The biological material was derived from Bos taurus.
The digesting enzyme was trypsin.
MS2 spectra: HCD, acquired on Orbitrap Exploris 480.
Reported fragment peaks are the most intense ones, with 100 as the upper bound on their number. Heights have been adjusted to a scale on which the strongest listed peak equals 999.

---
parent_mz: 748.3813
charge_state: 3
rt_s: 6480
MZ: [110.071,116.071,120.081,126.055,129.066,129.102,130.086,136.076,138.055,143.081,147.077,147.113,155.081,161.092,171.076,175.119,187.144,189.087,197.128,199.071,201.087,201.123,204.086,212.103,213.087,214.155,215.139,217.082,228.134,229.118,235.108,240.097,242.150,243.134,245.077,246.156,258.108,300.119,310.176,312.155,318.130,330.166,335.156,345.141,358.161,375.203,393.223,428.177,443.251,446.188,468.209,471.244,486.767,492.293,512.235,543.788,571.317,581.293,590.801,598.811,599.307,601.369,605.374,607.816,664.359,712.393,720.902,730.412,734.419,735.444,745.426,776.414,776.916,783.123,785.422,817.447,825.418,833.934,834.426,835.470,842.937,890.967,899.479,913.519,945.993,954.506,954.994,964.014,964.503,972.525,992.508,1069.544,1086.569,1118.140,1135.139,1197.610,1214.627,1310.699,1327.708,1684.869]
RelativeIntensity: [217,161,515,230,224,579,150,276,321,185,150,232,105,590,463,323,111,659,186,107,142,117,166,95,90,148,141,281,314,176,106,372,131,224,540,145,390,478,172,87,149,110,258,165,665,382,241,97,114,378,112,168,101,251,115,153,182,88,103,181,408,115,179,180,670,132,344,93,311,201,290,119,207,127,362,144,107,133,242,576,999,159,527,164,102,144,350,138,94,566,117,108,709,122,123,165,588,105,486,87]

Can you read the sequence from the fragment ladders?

Precursor: m/z 748.3813; charge: 3+; neutral mass: 2242.122 Da.

For the y series, read from the C-terminus and start from water plus a proton (19.018):
y1 175.119: +156.101 = R
y2 246.156: +71.037 = A
y3 393.223: +147.067 = F
y4 492.293: +99.070 = V
y5 605.374: +113.081 = L/I
y6 734.419: +129.045 = E
y7 835.470: +101.051 = T
y8 972.525: +137.055 = H
y9 1086.569: +114.044 = N
y10 1214.627: +128.058 = Q
y11 1327.708: +113.081 = L/I
y ion 1684.869: +357.161 = an unassigned stretch
From the last y ion to the whole peptide (MH+): 558.26 = an unassigned stretch

We read the b series from the N-terminus, starting from a proton (1.007):
b2 189.087: +188.080 = possibly G + M, or S + T (order not shown)
b3 318.130: +129.043 = E
b4 446.188: +128.058 = Q

Joining the ladders at b 446.188 and y 1684.869: 113.08 = L/I

Putting the steps together: <188.080>EQL<357.161>LQNHTELVFAR. This is not a full sequence. L stands for leucine or isoleucine, which have the same mass.

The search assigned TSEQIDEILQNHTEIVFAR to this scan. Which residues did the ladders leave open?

188.080: TS, 188.080 by calculation
357.161: DEI, 357.154 by calculation
Total: 2242.123 Da calculated, 2242.122 Da from the precursor.

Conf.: very high
Fragment assignments:
mz,ion
842.937,y14²⁺
1086.569,y9
664.359,y11²⁺
358.161,internal-IDE
189.087,b2
161.092,a2
1214.627,y10
835.470,y7
972.525,y8
245.077,internal-DE
899.479,y15²⁺
120.081,imm. F
1327.708,y11
300.119,b3-H2O
171.076,b2-H2O
599.307,y10-NH3²⁺
258.108,internal-EQ
446.188,b4
240.097,internal-EQ-H2O
785.422,y13²⁺
954.994,y16-NH3²⁺
720.902,y12²⁺
175.119,y1
734.419,y6
217.082,internal-SE
492.293,y4
834.426,y14-NH3²⁺
393.223,y3
243.134,internal-EI
110.071,imm. H
776.916,y13-NH3²⁺
598.811,y10-H2O²⁺
607.816,y10²⁺
605.374,y5
229.118,internal-ID
471.244,internal-IDEI
1197.610,y10-NH3
345.141,internal-SEQ
890.967,y15-NH3²⁺
543.788,y9²⁺
318.130,b3
214.155,internal-QI-CO
246.156,y2
954.506,y8-H2O
215.139,internal-EI-CO
833.934,y14-H2O²⁺
712.393,y12-NH3²⁺
242.150,internal-QI
776.414,y13-H2O²⁺
201.123,internal-ID-CO
443.251,internal-TEIV
1069.544,y9-NH3
199.071,internal-SE-H2O
486.767,y8²⁺
428.177,b4-H2O
1684.869,y14